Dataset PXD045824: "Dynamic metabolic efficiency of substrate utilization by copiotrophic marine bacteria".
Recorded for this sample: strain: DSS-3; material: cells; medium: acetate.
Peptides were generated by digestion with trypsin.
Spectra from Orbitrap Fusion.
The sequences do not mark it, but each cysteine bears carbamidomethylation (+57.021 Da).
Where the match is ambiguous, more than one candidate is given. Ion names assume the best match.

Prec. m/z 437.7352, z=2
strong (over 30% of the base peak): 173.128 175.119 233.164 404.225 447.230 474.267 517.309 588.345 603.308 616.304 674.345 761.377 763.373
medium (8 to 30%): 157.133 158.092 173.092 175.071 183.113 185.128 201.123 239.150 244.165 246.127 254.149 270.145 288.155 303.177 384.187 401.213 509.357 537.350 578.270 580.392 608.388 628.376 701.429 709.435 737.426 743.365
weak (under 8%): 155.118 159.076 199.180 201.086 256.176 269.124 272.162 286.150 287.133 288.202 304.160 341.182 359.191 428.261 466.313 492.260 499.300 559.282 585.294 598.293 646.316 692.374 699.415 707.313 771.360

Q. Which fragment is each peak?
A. 158.092 is y1-NH3 | 159.076 is int. SA | 173.092 is int. AE-CO | 173.128 is a2 | 175.119 is y1 | 183.113 is b2-H2O | 201.086 is int. AE | 201.123 is b2 | 244.165 is a3 | 254.149 is b3-H2O | 272.162 is b3 | 286.150 is y2-H2O | 287.133 is y2-NH3 | 304.160 is y2 | 474.267 is y4 | 585.294 is y5-H2O | 603.308 is y5 | 674.345 is y6 | 743.365 is y7-H2O | 761.377 is y7

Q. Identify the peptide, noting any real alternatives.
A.
- LSAEGLER (near certain, 99%)
Looks chimeric with: LFGGTPER [z=2] - 401.213 is y3 | 559.282 is y5 | 616.304 is y6 | 763.373 is y7